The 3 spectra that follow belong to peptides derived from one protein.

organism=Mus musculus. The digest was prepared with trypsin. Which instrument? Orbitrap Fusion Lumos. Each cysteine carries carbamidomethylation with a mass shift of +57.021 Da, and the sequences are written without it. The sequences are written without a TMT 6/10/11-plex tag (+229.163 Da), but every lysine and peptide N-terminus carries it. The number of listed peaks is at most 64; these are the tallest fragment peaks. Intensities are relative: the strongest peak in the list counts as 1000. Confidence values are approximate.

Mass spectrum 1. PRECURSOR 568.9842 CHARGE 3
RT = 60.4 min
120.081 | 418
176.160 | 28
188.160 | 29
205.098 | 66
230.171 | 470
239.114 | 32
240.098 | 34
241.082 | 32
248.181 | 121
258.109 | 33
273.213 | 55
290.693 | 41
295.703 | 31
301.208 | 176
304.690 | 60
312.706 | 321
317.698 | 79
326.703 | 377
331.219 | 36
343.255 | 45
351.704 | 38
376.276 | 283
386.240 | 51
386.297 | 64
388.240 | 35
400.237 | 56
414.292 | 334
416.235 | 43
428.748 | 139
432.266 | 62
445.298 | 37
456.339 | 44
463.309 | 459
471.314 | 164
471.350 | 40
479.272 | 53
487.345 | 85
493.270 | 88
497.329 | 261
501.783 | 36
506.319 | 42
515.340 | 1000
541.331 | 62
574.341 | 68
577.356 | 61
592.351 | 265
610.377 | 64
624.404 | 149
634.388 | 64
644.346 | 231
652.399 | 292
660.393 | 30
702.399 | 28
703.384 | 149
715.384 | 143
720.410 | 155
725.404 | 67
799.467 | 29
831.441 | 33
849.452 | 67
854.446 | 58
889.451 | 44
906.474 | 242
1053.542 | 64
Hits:
  ALTHFGEQESK: 0.99
Assigned peaks: imm. F = 120.081 | int(FG) = 205.098 | whole tag = 230.171 | int(TH) = 239.114 | int(EQ-H2O) = 240.098 | int(EQ) = 258.109 | a(1) = 273.213 | b(1) = 301.208 | b(4)-H2O++ = 317.698 | b(4)++ = 326.703 | y(4)-H2O++ = 351.704 | y(1) = 376.276 | a(2) = 386.297 | b(5)++ = 400.237 | b(2) = 414.292 | b(6)++ = 428.748 | y(2)-H2O = 445.298 | y(2) = 463.309 | a(3) = 487.345 | b(7)++ = 493.270 | b(3)-H2O = 497.329 | b(3) = 515.340 | y(3)-H2O = 574.341 | y(3) = 592.351 | a(4) = 624.404 | b(4)-H2O = 634.388 | b(4) = 652.399 | y(4)-H2O = 702.399 | y(4)-NH3 = 703.384 | y(4) = 720.410 | b(5) = 799.467 | y(5)-H2O = 831.441 | y(5) = 849.452 | y(6)-NH3 = 889.451 | y(6) = 906.474 | y(7) = 1053.542

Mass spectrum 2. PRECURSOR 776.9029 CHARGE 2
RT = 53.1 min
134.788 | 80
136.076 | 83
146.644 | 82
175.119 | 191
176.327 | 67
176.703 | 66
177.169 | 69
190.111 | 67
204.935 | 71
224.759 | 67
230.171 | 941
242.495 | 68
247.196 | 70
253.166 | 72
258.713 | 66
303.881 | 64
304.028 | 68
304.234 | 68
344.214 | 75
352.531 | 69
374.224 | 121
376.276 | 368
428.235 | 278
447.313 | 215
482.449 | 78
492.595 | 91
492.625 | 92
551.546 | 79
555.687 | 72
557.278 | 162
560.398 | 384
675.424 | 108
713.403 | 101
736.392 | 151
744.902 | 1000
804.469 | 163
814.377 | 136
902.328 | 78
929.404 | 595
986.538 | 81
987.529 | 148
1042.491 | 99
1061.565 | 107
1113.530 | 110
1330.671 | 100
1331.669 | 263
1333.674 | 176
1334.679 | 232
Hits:
  M(ox)DEQEDLAK: 0.99
Assigned peaks: whole tag = 230.171 | y(1) = 376.276 | b(2)-CH4SO = 428.235 | y(2) = 447.313 | b(3)-CH4SO = 557.278 | y(3) = 560.398 | y(4) = 675.424 | precursor-CH4SO++ = 744.902 | y(5) = 804.469 | b(5)-CH4SO = 814.377 | b(6)-CH4SO = 929.404 | b(7)-CH4SO = 1042.491 | y(7) = 1061.565 | b(8)-CH4SO = 1113.530

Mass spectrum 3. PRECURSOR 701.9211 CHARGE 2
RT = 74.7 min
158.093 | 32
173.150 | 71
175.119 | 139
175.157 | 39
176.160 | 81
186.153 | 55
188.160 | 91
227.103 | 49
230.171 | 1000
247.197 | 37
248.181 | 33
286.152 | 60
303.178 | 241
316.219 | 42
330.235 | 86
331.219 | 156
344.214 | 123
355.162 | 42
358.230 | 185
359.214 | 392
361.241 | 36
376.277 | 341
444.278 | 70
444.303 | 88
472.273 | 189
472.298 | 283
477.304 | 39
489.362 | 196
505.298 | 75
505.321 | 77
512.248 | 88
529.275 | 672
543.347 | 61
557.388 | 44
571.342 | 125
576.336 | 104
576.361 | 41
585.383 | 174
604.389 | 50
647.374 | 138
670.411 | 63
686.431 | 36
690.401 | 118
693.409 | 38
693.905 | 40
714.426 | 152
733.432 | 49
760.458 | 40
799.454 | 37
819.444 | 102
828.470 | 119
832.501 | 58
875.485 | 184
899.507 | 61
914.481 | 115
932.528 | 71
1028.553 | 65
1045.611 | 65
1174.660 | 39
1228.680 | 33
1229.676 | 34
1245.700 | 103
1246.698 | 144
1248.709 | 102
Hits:
  NQVVEDLK: 0.99
Assigned peaks: whole tag = 230.171 | a(1) = 316.219 | b(1) = 344.214 | y(1) = 376.277 | a(2) = 444.278 | b(2) = 472.273 | y(2) = 489.362 | a(3) = 543.347 | b(3) = 571.342 | y(3) = 604.389 | b(4) = 670.411 | precursor-NH3++ = 693.409 | precursor-NH3++ isotope = 693.905 | y(4) = 733.432 | b(5) = 799.454 | y(5) = 832.501 | b(6) = 914.481
Another precursor seems to contribute: ELLENAEK, 2+, precursor 702.41. Ions: b(2) = 472.298 | y(2) = 505.321 | y(3) = 576.361 | b(3) = 585.383 | y(4) = 690.401 | b(4) = 714.426 | y(5) = 819.444 | b(5) = 828.470 | b(6) = 899.507 | y(6) = 932.528 | b(7) = 1028.553 | y(7) = 1045.611

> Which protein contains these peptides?
Disheveled-associated activator of morphogenesis 2 (Daam2, Q80U19).

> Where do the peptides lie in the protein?
NQVVEDLK (127-134), MDEQEDLAK (750-758), ALTHFGEQESK (989-999).

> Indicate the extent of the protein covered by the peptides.
28 of 1115 residues, which is 3%.